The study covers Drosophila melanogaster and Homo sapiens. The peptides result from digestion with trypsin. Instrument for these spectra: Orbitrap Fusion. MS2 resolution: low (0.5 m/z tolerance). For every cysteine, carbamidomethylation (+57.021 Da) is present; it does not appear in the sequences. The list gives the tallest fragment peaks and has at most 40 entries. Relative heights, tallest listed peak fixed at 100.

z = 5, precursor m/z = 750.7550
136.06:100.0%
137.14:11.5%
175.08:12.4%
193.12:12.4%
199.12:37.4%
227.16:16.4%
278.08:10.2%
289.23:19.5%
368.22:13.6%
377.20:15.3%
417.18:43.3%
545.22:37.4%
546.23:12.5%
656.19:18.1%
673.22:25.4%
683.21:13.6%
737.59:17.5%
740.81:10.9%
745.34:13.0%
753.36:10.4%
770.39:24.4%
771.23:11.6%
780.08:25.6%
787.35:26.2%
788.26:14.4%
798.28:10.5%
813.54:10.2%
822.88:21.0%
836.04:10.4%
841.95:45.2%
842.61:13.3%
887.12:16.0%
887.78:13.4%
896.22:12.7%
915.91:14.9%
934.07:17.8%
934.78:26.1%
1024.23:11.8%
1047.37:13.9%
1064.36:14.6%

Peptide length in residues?
30 residues long.

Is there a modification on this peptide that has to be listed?
Negative.

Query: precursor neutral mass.
Take the m/z, subtract 1.00728, multiply what remains by 5, and you get 3748.739 Da.

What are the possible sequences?
LLQQQHQQQQQQQHHQYQQGYGGYNQQQNR (confident, 99%)

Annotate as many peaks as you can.
* 136.06 = immonium Y
* 175.08 = y1
* 199.12 = a2
* 227.16 = b2
* 289.23 = y2
* 417.18 = y3
* 545.22 = y4
* 546.23 = y4 isotope
* 673.22 = y5
* 683.21 = b16^3+
* 737.59 = b17^3+
* 745.34 = y18^3+
* 780.08 = b18^3+
* 787.35 = y6
* 788.26 = y6 isotope
* 822.88 = b13^2+ or b19^3+
* 841.95 = b20^3+
* 896.22 = b21^3+
* 1024.23 = b16^2+
* 1047.37 = y25^3+ or y9-NH3
* 1064.36 = y9

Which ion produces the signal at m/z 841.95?
m/z 841.95: b20^3+, the first 20 residues (LLQQQHQQQQQQQHHQYQQG), charge 3+.

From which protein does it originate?
La-related protein 1 (larp, Q9VAW5, Drosophila melanogaster), residues 1541 to 1570; number of other genes with the same peptide: 1.

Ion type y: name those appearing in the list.
y1, y2, y3, y4, y5, y6, y9 and y18.

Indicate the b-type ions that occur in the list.
b2, b16, b17, b18, b20 and b21.